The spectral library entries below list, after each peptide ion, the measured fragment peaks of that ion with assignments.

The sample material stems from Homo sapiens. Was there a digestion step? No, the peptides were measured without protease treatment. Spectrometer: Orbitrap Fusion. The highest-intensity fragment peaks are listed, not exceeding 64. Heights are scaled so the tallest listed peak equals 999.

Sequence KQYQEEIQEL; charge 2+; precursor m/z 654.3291
101.071	190	immonium Q
102.055	169	immonium E
120.081	602	?
129.102	166	?
132.102	205	y1
136.076	91	immonium Y
145.097	168	?
157.097	43	?
173.093	245	?
173.445	124	?
197.129	240	?
225.124	51	?
239.151	75	b2-H2O
240.098	136	int. QE-H2O
240.134	51	b2-NH3
241.082	190	int. EE-H2O
242.150	76	int. IQ
243.134	544	y2-H2O
257.161	94	b2
258.108	185	int. QE
259.093	47	int. EE
292.130	130	int. QY
317.976	48	?
317.999	43	?
354.167	90	?
368.193	50	?
371.192	248	y3-H2O
372.225	495	?
420.225	52	b3
423.316	48	?
423.358	48	?
430.196	47	?
451.230	167	b7-H2O 2+
482.223	61	?
531.258	61	b4-NH3
548.283	99	b4
550.216	50	int. YQEE
588.280	95	?
616.274	175	?
659.315	60	b5-H2O
660.300	139	b5-NH3
663.298	46	?
677.325	204	b5
745.392	43	?
778.377	58	a6
788.363	83	b6-H2O
789.341	108	b6-NH3
803.401	200	?
806.369	999	b6
808.427	81	?
873.436	50	?
883.290	50	?
890.440	211	?
891.451	414	a7
901.439	143	b7-H2O
902.429	60	b7-NH3
919.452	557	b7
936.483	52	?
987.492	734	?
1030.484	48	b8-NH3
1047.510	253	b8
1109.202	57	?
1176.553	77	b9
1221.719	54	?
Conf.: 0.99

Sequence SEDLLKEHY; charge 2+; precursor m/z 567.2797
101.071	44	?
102.055	42	immonium E
110.072	242	immonium H
126.055	73	?
129.102	309	?
134.711	39	?
136.076	174	immonium Y
154.050	158	?
171.076	87	?
173.440	368	?
173.449	47	?
188.071	678	?
189.087	512	a2
201.124	84	?
205.097	304	?
210.257	40	?
215.139	59	?
217.083	313	b2
229.119	72	?
249.098	62	?
267.110	62	?
269.162	223	?
284.062	39	?
301.130	51	y2-H2O
316.744	76	?
316.774	48	?
316.796	73	?
319.140	334	y2
332.110	609	b3
359.549	41	?
380.193	66	?
395.203	67	int. KEH
417.196	57	a4
421.693	77	?
421.736	69	?
421.801	68	?
430.174	142	y3-H2O
445.196	61	b4
448.185	203	y3
454.241	58	?
485.745	52	?
508.287	117	int. LKEH
510.283	59	?
519.336	56	?
539.312	288	?
576.281	384	y4
645.285	95	?
689.363	399	y5
708.406	91	?
736.397	121	?
759.328	456	?
775.492	96	?
777.429	69	?
802.372	747	?
802.445	103	y6
830.368	999	?
879.865	101	?
879.978	73	?
884.150	59	?
890.520	267	?
901.439	619	?
917.478	238	y7
929.437	496	?
1019.559	94	?
Conf.: 0.99

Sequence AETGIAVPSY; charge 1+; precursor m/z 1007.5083
143.118	112	?
157.098	105	?
171.113	176	?
173.439	127	?
185.092	288	?
201.087	255	b2
227.139	116	?
239.175	107	?
242.151	392	int. GIA
269.113	250	y2
272.161	483	int. TGI
298.177	140	?
302.135	222	b3
310.213	109	?
311.172	104	?
325.188	248	?
329.182	130	?
341.146	305	?
343.198	632	int. TGIA
355.198	243	int. AVPS
356.182	127	?
359.156	349	b4
366.166	999	y3
382.209	125	?
383.193	286	?
385.172	132	?
396.225	103	?
400.219	108	?
401.204	172	int. ETGI
412.184	277	?
413.204	271	?
414.235	212	?
414.272	145	?
426.236	206	?
427.219	229	?
430.194	550	?
436.220	108	?
440.215	110	?
442.266	213	?
444.246	408	a5
454.231	478	b5-H2O
458.225	137	?
465.234	183	y4
472.241	473	b5
485.308	111	?
495.293	157	?
497.272	150	?
498.256	276	?
501.266	150	?
511.252	303	?
513.305	116	?
515.283	457	a6
525.267	661	b6-H2O
526.288	239	?
529.262	353	?
540.304	101	?
543.277	726	b6
553.298	169	?
571.311	108	?
596.342	138	?
597.326	146	?
614.351	142	a7
624.337	278	b7-H2O
642.346	163	b7
Conf.: 0.99

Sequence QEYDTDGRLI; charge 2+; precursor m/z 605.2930
101.070	46	a1
104.053	43	?
129.066	25	?
129.102	49	?
136.076	630	immonium Y
146.542	23	?
146.548	34	?
146.565	24	?
167.081	39	?
173.446	46	?
182.081	43	?
195.077	97	?
212.104	290	?
213.087	91	?
217.082	52	int. DT
230.114	160	a2
233.093	25	?
240.098	240	b2-H2O
241.082	107	b2-NH3
247.108	25	?
258.109	75	b2
279.098	124	int. YD
345.225	60	?
403.161	51	b3-H2O
413.178	28	?
422.897	27	?
430.204	30	int. TDGR
458.309	730	y4
474.197	43	b8-H2O 2+
487.224	141	?
518.189	100	b4-H2O
528.204	22	?
539.744	116	b9 2+
545.234	34	?
561.299	53	?
573.336	346	y5
587.281	82	?
596.287	513	prec-H2O 2+
650.289	167	?
656.375	48	y6-H2O
674.384	706	y6
676.328	24	?
708.297	55	?
721.365	96	?
734.265	77	b6-H2O
749.361	229	?
771.403	149	y7-H2O
789.412	738	y7
793.377	22	?
832.397	24	?
839.390	73	?
882.340	25	?
882.435	31	?
896.393	31	?
930.360	23	?
934.468	73	y8-H2O
935.453	26	y8-NH3
948.374	72	b8-NH3
952.475	999	y8
1000.444	29	?
1047.513	22	?
1063.510	50	y9-H2O
1081.521	137	y9
1102.844	23	?
Conf.: 0.99

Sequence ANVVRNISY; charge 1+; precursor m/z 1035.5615
146.545	32	?
146.561	44	?
146.568	27	?
173.445	55	?
186.088	208	b2
200.139	18	?
239.151	51	?
240.135	20	?
254.126	18	?
257.162	43	a3
285.156	387	b3
300.193	38	?
315.705	23	?
315.726	24	?
338.220	46	?
339.202	26	?
353.193	74	?
356.229	29	a4
384.225	95	b4
420.332	16	?
420.363	18	?
438.283	18	?
452.264	66	?
455.190	18	?
466.279	18	?
472.214	48	?
472.253	49	?
512.331	33	a5
523.300	76	b5-NH3
540.326	247	b5
557.353	68	?
592.320	64	?
603.285	18	?
609.349	23	?
620.317	56	?
626.374	97	a6
635.319	107	y5-NH3
637.342	179	b6-NH3
652.342	60	y5
654.371	96	b6
708.336	28	?
719.304	27	?
733.400	18	y6-H2O
736.323	19	?
739.459	99	a7
750.428	85	b7-NH3
751.411	34	y6
767.456	80	b7
778.906	18	?
810.492	20	?
826.493	90	a8
849.448	173	?
850.472	27	y7
854.486	99	b8
872.497	999	?
876.845	31	?
876.955	24	?
878.403	25	?
922.429	239	?
947.495	32	y8-NH3
991.478	110	?
1005.542	70	?
1017.549	185	prec-H2O
1018.537	148	prec-NH3
Conf.: 0.99

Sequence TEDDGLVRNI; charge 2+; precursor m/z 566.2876
101.070	27	?
102.055	37	immonium E
110.072	13	?
120.081	34	?
129.103	60	?
136.076	27	?
140.071	89	?
143.118	17	int. GL-CO
168.066	72	?
170.045	18	?
171.113	11	int. GL
173.438	14	?
173.447	21	?
185.093	76	?
203.103	448	a2
213.088	21	b2-H2O
227.067	20	?
231.098	166	b2
239.151	14	?
288.084	44	int. DDG
289.162	16	?
315.155	12	?
317.146	36	?
317.640	11	?
328.114	10	b3-H2O
341.219	58	?
346.125	32	b3
373.136	13	?
385.219	40	y3-NH3
388.232	19	?
399.116	14	?
401.169	29	int. DDGL
402.247	117	y3
426.283	11	int. GLVR
455.251	37	?
482.151	13	?
484.289	18	y4-NH3
500.163	24	b5-H2O
501.315	201	y4
541.312	28	?
558.338	83	?
614.399	57	y5
652.414	31	?
656.337	60	?
661.333	29	?
671.421	547	y6
673.363	36	?
742.384	16	?
770.384	28	?
771.364	40	?
786.449	331	y7
788.392	127	?
810.420	11	?
869.483	11	?
872.541	12	?
883.465	67	y8-H2O
884.447	33	y8-NH3
886.427	26	b8
899.429	10	?
901.475	999	y8
1000.464	13	b9
1001.456	32	?
1012.507	63	y9-H2O
1030.516	96	y9
Conf.: 0.99